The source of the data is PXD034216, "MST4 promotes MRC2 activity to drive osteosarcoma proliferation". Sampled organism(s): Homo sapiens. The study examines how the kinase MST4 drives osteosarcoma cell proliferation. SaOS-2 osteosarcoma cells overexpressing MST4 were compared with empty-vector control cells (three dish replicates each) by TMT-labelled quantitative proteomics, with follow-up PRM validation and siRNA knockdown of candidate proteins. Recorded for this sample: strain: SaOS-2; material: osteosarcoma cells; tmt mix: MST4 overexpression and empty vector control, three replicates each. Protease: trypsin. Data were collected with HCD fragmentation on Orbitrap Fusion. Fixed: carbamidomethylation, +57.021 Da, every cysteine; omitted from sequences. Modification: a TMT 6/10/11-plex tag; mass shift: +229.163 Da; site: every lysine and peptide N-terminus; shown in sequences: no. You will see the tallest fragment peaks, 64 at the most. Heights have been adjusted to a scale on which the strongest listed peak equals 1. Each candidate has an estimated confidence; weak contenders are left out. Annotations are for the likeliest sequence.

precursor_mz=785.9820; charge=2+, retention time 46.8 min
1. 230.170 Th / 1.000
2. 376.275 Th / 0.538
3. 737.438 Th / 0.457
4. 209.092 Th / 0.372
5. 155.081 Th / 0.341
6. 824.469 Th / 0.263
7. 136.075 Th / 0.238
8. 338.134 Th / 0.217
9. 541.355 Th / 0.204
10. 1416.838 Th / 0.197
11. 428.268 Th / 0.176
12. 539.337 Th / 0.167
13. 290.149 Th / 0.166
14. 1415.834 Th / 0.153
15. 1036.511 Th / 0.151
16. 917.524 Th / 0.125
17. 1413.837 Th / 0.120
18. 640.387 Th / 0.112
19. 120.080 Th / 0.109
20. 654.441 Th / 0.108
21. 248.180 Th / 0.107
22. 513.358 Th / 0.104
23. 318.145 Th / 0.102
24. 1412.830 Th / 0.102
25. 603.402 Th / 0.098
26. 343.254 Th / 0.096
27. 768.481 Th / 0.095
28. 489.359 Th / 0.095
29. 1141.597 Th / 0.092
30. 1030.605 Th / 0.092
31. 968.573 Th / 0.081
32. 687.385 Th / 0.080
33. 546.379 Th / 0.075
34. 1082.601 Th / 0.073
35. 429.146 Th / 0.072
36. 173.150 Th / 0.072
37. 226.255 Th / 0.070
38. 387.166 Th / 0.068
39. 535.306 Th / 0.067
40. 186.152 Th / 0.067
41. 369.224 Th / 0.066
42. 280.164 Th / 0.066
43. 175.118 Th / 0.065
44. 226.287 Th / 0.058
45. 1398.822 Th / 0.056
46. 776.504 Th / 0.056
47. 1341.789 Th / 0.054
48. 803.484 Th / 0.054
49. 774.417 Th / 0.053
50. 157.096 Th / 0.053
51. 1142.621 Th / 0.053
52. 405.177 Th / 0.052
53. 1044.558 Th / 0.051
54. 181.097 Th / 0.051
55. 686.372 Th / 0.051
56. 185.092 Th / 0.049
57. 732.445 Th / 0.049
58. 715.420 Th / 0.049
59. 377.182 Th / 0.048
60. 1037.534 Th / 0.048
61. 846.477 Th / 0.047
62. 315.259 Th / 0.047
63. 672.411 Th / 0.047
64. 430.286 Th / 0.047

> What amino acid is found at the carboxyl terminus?
Lysine, K.

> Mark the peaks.
ion	m/z
y1	376.275
y2	489.359
y3	603.402
y4	732.445
y5	803.484
y6	917.524
y7	1030.605
b2	428.268
b3	541.355
b4	654.441
b5	768.481
b8	1082.601
y4-NH3	715.420
a3	513.358
intact tag	230.170

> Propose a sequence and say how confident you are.
PTIINAENLK (prob. 99%)